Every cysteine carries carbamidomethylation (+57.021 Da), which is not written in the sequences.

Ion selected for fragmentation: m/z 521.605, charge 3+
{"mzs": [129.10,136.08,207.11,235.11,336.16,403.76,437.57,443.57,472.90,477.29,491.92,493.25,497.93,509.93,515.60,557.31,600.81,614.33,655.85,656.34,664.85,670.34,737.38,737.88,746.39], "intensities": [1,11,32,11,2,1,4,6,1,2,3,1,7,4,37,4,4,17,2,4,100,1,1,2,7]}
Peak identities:
403.76 y6 2+
477.29 y7 2+
557.31 y8 2+
614.33 y9 2+
664.85 y10 2+
443.57 y10 3+
746.39 y11 2+
497.93 y11 3+
235.11 b2
336.16 b3
129.10 y1-H2O
655.85 y10-H2O 2+
656.34 y10-NH3 2+
737.38 y11-H2O 2+
207.11 a2
515.60 parent-H2O 3+
136.08 imm. Y
737.88 y11-H2O 2+ isotope
Best hit: AYTNCFHLRRPK (99%)
Elemental formula: C69H107N23O17S; Monoisotopic mass: 1561.7936 Da; Intensity explained: 93%; Bond coverage: 6 of 11

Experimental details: Fragmentation: HCD. Origin: chemical peptide synthesis.